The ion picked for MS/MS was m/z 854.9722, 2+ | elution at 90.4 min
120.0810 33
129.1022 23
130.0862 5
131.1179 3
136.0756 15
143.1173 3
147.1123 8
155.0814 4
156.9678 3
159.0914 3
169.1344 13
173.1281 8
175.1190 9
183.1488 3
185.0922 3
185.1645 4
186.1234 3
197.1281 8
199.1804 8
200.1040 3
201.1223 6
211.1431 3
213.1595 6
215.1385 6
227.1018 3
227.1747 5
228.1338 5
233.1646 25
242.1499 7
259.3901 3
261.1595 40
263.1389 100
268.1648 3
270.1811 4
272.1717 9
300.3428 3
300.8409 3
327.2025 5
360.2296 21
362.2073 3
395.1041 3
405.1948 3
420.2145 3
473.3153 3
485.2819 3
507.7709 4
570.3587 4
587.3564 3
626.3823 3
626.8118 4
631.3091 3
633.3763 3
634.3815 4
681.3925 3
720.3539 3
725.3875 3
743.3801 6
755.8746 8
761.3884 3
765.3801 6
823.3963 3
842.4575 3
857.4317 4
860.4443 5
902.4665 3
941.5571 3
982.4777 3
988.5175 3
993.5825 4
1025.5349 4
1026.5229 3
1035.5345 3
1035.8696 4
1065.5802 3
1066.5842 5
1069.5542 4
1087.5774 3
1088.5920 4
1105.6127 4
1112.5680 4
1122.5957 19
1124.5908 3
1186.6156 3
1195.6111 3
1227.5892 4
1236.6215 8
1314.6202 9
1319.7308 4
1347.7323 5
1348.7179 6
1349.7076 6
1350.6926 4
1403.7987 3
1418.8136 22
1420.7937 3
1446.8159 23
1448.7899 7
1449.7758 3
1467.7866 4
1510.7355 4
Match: FIVLNPTRFGTTVPF, confident, 99%
Mods: none; Chemical formula: C83H125N19O20; Mass error: -2.9 ppm; Matched intensity: 53%; Bonds covered: 8 of 14; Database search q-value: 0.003; Protein: Protein PALS2 (PALS2, Q9NZW5); Residues: 358-372; Protein's organism: Homo sapiens; Precursor neutral mass: 1707.930 Da; Stretches of unproven order: F1-I2, T7-R8, F9-T12, P14-F15
Annotation: {"y2": 263.1389, "y3": 362.2073, "y9": 1025.5349, "y10": 1122.5957, "y11": 1236.6215, "y12": 1349.7076, "y13": 1448.7899, "b2": 261.1595, "b3": 360.2296, "b4": 473.3153, "b5": 587.3564, "b8": 941.5571, "b12": 1347.7323, "b13": 1446.8159, "a2": 233.1646, "a13": 1418.8136, "internal VP-CO": 169.1344, "internal TV-CO": 173.1281, "internal IV-CO": 185.1645, "internal VP": 197.1281, "internal TV": 201.1223, "internal IV": 213.1595, "internal LN": 228.1338, "internal VLN": 327.2025, "imm(F)": 120.0810}

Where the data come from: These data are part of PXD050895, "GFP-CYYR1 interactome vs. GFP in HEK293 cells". Sample origin: Homo sapiens. The sample: strain: HEK293; material: cell lysate; extract: GFP-Trap affinity pull-down. Proteins were cut into peptides with trypsin. The measurements used Q Exactive HF-X as the mass spectrometer and HCD for fragmentation.